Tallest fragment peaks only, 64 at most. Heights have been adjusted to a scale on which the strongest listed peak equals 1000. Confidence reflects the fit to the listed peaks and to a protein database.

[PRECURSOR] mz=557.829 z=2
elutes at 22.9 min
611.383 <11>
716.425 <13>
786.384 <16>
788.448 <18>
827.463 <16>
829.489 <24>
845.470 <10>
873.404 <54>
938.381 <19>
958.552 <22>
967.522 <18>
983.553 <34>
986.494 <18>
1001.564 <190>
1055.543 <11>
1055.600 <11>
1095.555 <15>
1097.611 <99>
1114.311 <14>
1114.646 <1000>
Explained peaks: y6 (716.43) | y8 (958.55) | b5 (611.38) | b7 (827.46) | b8 (983.55) | precursor (1114.65)
Ranking:
1) REIVISERL: probable, 90%
Calculated mass: 1113.6506 Da; Bond coverage: 5 of 8; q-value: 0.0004; Measured neutral mass: 1113.643 Da; Residues whose order the peaks leave open: E2-I3, V4-I5, S6-E7

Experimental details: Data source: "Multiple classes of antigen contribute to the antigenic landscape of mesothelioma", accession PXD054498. Organism: Homo sapiens. Sample conditions: material: pleural effusion cells; clinical group: epithelioid malignant pleural mesothelioma; extract: HLA class I peptides (W6/32 immunoprecipitation). The peptides were measured without protease digestion. MS/MS acquired on Bruker Daltonics timsTOF series.